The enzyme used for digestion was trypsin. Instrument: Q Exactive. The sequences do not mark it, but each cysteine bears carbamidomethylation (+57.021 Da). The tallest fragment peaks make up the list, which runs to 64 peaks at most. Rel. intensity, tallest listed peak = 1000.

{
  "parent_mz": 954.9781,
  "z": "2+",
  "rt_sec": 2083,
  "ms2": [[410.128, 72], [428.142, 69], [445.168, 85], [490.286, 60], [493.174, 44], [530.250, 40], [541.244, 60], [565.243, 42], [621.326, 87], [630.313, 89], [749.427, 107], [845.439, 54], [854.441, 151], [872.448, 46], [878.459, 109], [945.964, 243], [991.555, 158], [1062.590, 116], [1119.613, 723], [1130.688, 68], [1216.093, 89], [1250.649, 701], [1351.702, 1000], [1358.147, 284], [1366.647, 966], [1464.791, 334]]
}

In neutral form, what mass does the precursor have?
The calculation (m/z − 1.00728) × 2 returns 1907.942 Da.

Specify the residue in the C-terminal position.
That is lysine (K).

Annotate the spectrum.
- y4, 490.286
- y5 +M, 621.326
- y6 +K, 749.427
- y7 +E, 878.459
- y8 +I, 991.555
- y9 +A, 1062.590
- y10 +G, 1119.613
- y11 +M, 1250.649
- y12 +T, 1351.702
- y13 +L, 1464.791
- y16++ +GGE, 854.441
- b5, 445.168
- y16-H2O++, 845.439
- b5-NH3, 428.142
- precursor-H2O++, 945.964

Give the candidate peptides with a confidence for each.
1. SNGGELTMGAIEKMELTK	0.99

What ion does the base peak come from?
The signal at m/z 1351.702 corresponds to y12, namely the last 12 residues (TMGAIEKMELTK), charge 1+.

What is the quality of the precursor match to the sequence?
m/z calculated: 954.9739. Resulting error: +4.4 ppm.

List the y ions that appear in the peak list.
y4, y5, y6, y7, y8, y9, y10, y11, y12, y13 and y16.

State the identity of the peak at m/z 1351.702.
m/z 1351.702 corresponds to y12, i.e. the last 12 residues (TMGAIEKMELTK), charge 1+.